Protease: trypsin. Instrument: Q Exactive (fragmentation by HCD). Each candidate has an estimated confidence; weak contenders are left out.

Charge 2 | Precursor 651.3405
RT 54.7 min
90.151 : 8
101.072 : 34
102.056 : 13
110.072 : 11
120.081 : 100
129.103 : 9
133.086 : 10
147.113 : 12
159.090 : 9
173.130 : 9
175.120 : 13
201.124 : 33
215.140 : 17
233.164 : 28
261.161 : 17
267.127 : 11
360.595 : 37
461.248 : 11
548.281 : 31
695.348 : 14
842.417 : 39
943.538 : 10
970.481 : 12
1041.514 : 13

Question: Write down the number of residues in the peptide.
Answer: The peptide is 12 residues long.

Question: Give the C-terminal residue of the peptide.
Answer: R, arginine.

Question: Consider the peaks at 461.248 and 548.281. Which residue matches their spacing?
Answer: For a gap of 87.033, the match is serine (S), with residue mass 87.032.

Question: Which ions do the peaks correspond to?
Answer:
y1 +R 175.120
y5 461.248
y6 +S 548.281
y7 +F 695.348
y8 +F 842.417
y9 +Q 970.481
y10 +A 1041.514
b2 +LF 261.161
a2 233.164
imm. Q 101.072
imm. F 120.081

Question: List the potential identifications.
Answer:
  LFAQFFSAGTGR, probability 99%

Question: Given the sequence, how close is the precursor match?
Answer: From the calculated m/z, 651.3355, an error of +7.7 ppm follows.

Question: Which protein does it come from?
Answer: Calmodulin (DDB_G0291810, Q54E45), residues 533 to 544.

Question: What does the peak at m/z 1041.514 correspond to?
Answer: At m/z 1041.514 the ion is y10, which denotes the last 10 residues (AQFFSAGTGR), charge 1+.

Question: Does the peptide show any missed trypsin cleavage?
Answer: The peptide contains none.